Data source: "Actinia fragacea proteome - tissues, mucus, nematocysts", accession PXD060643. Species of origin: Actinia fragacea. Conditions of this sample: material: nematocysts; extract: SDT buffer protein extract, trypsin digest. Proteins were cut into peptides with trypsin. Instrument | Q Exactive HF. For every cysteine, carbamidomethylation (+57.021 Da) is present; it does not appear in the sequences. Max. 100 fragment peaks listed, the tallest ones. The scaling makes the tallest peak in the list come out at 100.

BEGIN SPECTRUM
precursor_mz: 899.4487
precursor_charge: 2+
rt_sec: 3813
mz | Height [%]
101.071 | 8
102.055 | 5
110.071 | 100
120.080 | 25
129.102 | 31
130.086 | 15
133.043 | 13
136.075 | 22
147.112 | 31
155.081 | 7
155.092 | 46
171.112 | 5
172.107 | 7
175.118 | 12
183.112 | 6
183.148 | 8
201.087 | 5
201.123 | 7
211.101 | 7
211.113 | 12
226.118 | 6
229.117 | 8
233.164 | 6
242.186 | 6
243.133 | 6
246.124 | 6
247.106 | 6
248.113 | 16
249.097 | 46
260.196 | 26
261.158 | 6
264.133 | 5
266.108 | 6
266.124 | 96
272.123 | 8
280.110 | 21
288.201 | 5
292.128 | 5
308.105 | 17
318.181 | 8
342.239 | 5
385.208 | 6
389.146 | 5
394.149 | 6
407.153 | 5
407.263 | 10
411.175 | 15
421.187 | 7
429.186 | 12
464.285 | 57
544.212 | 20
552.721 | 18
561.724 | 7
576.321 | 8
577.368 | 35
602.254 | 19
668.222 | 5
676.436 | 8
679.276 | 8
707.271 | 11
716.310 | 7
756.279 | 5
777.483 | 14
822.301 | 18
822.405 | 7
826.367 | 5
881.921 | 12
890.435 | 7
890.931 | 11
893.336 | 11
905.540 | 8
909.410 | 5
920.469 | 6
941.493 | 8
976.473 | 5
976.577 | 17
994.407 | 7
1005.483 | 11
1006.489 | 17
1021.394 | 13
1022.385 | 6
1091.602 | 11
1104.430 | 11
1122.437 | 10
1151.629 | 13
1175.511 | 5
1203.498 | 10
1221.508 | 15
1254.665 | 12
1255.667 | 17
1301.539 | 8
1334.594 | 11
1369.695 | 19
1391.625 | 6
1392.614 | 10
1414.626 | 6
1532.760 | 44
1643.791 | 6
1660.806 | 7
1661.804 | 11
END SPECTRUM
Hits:
* HQYDYDAQTVIGFLK (0.99)
PTMs: none
Chemical formula: C83H120N20O25
Theoretical neutral mass: 1796.8733 Da
Precursor mass error: +5.3 ppm
Cleavages seen: 14 of 14
Protein: Xylose isomerase (LOC116290900, A0A6P8HMK7)
Measured neutral mass: 1796.883 Da
Residues the ladder does not order: none
Assigned peaks: imm. Q (101.071); imm. H (110.071); imm. F (120.080); y1-H2O (129.102); y1-NH3 (130.086); imm. Y (136.075); y1 (147.112); internal-IG (171.112); internal-TV-H2O (183.112); internal-TV (201.123); internal-FL-CO (233.164); y2-H2O (242.186); b2-H2O (248.113); b2-NH3 (249.097); y2 (260.196); internal-FL (261.158); internal-QY-CO (264.133); b2 (266.124); internal-QY (292.128); internal-IGF (318.181); internal-QYD (407.153); y3 (407.263); b3-H2O (411.175); b3 (429.186); y4 (464.285); b4 (544.212); b9-H2O(2+) (552.721); b9(2+) (561.724); y5 (577.368); b10-H2O(2+) (602.254); y6 (676.436); a5 (679.276); b5 (707.271); y7 (777.483); b6 (822.301); y14-NH3(2+) (822.405); precursor-H2O(2+) (890.435); precursor-NH3(2+) (890.931); b7 (893.336); y8 (905.540); y9 (976.577); b8 (1021.394); y10 (1091.602); b9-H2O (1104.430); b9 (1122.437); b10-H2O (1203.498); b10 (1221.508); y11 (1254.665); y11+i (1255.667); b11 (1334.594); y12 (1369.695); b12 (1391.625); y13 (1532.760); y14-NH3 (1643.791); y14 (1660.806); y14+i (1661.804)
Likely co-fragmented peptide: GVDIITDCVGGSYWEK (2+), giving b3 (272.123); b4 (385.208); y7 (826.367); y11 (1301.539); y12 (1414.626)